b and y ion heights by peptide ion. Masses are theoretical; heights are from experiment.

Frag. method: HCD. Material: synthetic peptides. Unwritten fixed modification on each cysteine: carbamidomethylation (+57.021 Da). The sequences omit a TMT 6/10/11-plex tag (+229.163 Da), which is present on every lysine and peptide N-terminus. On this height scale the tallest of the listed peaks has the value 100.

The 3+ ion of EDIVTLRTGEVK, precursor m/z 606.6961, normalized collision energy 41
359.213 ... 22 "b1"
376.276 ... 69 "y1"
459.782 ... 4 "y6^2"
474.240 ... 100 "b2"
475.344 ... 40 "y2"
516.324 ... 6 "y7^2"
528.816 ... 12 "b7^2"
566.848 ... 6 "y8^2"
579.340 ... 3 "b8^2"
587.324 ... 58 "b3"
604.387 ... 10 "y3"
607.851 ... 1 "b9^2"
616.382 ... 7 "y9^2"
661.408 ... 33 "y4"
672.372 ... 16 "b10^2"
672.924 ... 42 "y10^2"
686.392 ... 39 "b4"
721.906 ... 6 "b11^2"
730.438 ... 13 "y11^2"
762.456 ... 34 "y5"
787.440 ... 24 "b5"
900.524 ... 6 "b6"
918.557 ... 3 "y6"
1132.689 ... 1 "y8"

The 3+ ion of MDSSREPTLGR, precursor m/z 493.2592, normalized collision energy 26
175.119 ... 8 "y1"
232.140 ... 2 "y2"
272.166 ... 8 "y5^2"
345.224 ... 2 "y3"
403.705 ... 14 "b5^2"
414.738 ... 1 "y7^2"
446.272 ... 2 "y4"
468.226 ... 21 "b6^2"
476.238 ... 49 "b2"
501.770 ... 100 "y9^2"
543.325 ... 26 "y5"
559.283 ... 3 "y10^2"
563.270 ... 3 "b3"
567.277 ... 6 "b8^2"
623.819 ... 11 "b9^2"
650.302 ... 3 "b4"
652.329 ... 20 "b10^2"
672.367 ... 8 "y6"

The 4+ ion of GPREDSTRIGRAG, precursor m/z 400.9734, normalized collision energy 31
147.076 ... 4 "y2"
270.676 ... 6 "b3^2"
287.192 ... 19 "b1"
315.196 ... 3 "y6^2"
335.198 ... 3 "b4^2"
360.199 ... 33 "y4"
365.720 ... 100 "y7^2"
376.870 ... 16 "b8^3"
384.244 ... 2 "b2"
392.711 ... 44 "b5^2"
409.236 ... 58 "y8^2"
433.572 ... 5 "b10^3"
436.227 ... 97 "b6^2"
438.901 ... 4 "y12^3"
466.749 ... 19 "y9^2"
473.283 ... 25 "y5"
486.751 ... 7 "b7^2"
531.270 ... 21 "y10^2"
649.854 ... 1 "b10^2"

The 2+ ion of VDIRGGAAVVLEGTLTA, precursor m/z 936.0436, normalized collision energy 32
191.103 ... 14 "y2"
304.187 ... 3 "y3"
329.239 ... 6 "b1"
444.266 ... 41 "b2"
462.256 ... 1 "y5"
485.288 ... 5 "b8^2"
534.822 ... 14 "b9^2"
557.350 ... 1 "b3"
584.356 ... 34 "b10^2"
591.298 ... 1 "y6"
640.898 ... 36 "b11^2"
704.383 ... 2 "y7"
705.419 ... 64 "b12^2"
713.451 ... 3 "b4"
733.930 ... 50 "b13^2"
770.472 ... 32 "b5"
784.454 ... 100 "b14^2"
827.494 ... 8 "b6"
840.996 ... 45 "b15^2"
891.520 ... 28 "b16^2"
898.531 ... 2 "b7"
969.568 ... 3 "b8"
1068.636 ... 7 "b9"
1167.705 ... 9 "b10"
1280.789 ... 8 "b11"
1409.831 ... 7 "b12"
1427.822 ... 8 "y15"
1466.853 ... 3 "b13"
1567.901 ... 2 "b14"

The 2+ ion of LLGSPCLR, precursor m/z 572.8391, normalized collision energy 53
175.119 ... 100 "y1"
288.203 ... 19 "y2"
343.254 ... 96 "b1"
448.234 ... 4 "y3"
456.338 ... 42 "b2"
513.360 ... 76 "b3"
545.286 ... 16 "y4"
600.392 ... 59 "b4"
632.318 ... 3 "y5"
689.340 ... 9 "y6"
802.424 ... 5 "y7"

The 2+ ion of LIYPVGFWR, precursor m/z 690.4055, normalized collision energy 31
175.119 ... 41 "y1"
343.254 ... 95 "b1"
361.198 ... 10 "y2"
456.338 ... 80 "b2"
619.402 ... 77 "b3"
761.409 ... 72 "y6"
815.523 ... 13 "b5"
872.544 ... 28 "b6"
924.473 ... 61 "y7"
1019.613 ... 50 "b7"
1037.557 ... 100 "y8"
1205.692 ... 26 "b8"